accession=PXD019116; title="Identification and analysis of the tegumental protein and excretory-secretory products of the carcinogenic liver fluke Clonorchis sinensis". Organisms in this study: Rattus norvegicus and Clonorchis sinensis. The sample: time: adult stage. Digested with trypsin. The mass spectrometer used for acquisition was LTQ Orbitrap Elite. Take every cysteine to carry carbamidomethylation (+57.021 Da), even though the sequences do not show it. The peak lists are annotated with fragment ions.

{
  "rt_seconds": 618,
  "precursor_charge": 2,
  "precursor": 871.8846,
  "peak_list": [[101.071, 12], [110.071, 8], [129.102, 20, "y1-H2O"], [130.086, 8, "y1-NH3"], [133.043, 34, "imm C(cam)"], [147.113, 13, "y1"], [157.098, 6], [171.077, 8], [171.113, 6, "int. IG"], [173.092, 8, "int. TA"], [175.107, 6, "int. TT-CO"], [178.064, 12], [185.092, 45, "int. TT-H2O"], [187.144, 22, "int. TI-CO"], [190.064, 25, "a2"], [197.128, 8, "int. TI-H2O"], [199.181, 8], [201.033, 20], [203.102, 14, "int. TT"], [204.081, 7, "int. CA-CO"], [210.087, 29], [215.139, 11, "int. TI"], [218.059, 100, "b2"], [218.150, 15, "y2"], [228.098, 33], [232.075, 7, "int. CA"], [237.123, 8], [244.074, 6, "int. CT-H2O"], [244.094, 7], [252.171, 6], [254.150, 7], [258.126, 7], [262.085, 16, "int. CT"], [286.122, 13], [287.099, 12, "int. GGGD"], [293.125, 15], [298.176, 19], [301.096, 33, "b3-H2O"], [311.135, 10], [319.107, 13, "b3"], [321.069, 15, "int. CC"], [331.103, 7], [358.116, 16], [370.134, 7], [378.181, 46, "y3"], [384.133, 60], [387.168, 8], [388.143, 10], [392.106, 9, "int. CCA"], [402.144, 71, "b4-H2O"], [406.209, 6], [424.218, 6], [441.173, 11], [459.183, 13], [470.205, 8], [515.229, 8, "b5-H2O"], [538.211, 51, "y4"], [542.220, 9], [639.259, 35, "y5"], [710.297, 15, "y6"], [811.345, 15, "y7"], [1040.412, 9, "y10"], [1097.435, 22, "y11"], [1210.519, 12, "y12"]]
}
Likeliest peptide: GCTTIIGGGDTATCCAK
Conf.: secure, 99%
Monoisotopic mass: 1741.7433 Da
Intensity explained: 65%
Bonds covered: 12 of 16
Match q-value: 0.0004
Source protein: Phosphoglycerate kinase (CLF_107996, G7YHG7)
Species: Clonorchis sinensis
Stretches of unproven order: G1-C2, T4-I5, G8-D10